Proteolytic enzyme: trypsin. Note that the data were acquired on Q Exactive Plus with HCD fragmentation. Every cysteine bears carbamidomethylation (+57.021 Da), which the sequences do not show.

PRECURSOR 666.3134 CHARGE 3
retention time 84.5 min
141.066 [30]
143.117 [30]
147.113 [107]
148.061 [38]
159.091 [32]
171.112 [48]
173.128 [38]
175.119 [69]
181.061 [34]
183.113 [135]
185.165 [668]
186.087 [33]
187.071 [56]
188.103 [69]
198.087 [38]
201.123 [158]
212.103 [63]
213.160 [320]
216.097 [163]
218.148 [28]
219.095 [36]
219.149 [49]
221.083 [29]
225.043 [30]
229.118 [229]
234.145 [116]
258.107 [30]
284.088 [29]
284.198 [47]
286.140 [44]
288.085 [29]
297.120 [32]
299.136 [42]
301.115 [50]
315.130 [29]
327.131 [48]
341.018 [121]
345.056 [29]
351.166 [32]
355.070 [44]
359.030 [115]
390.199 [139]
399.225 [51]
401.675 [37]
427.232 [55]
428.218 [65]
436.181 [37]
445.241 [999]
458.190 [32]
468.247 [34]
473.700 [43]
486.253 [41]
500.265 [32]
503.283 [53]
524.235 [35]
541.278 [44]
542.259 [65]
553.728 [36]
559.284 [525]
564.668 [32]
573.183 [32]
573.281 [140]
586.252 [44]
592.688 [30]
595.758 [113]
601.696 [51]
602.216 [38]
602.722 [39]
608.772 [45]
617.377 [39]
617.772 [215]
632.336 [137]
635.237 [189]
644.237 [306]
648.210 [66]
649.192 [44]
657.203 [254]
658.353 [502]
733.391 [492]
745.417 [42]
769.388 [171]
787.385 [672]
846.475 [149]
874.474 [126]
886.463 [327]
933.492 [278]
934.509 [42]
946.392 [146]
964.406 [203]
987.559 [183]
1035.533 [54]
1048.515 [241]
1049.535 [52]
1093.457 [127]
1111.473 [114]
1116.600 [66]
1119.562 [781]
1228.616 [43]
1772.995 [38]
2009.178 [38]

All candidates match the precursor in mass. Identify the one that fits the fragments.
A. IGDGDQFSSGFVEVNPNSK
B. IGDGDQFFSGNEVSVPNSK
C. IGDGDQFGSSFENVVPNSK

A = IGDGDQFSSGFVEVNPNSK. Matched b and y fragment ions: 12 for A, 8 for B and 10 for C.

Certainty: firm
Peaks accounted for:
143.117	a(2)
147.113	y(1)
171.112	b(2)
234.145	y(2)
286.140	b(3)
288.085	internal DGD
299.136	internal PNS
301.115	internal GDQ
427.232	y(4)-H2O
428.218	y(4)-NH3
445.241	y(4)
458.190	b(5)
541.278	y(5)-H2O
542.259	y(5)-NH3
559.284	y(5)
586.252	b(6)
658.353	y(6)
769.388	y(7)-H2O
886.463	y(8)
946.392	b(10)-H2O
964.406	b(10)
1093.457	b(11)-H2O
1111.473	b(11)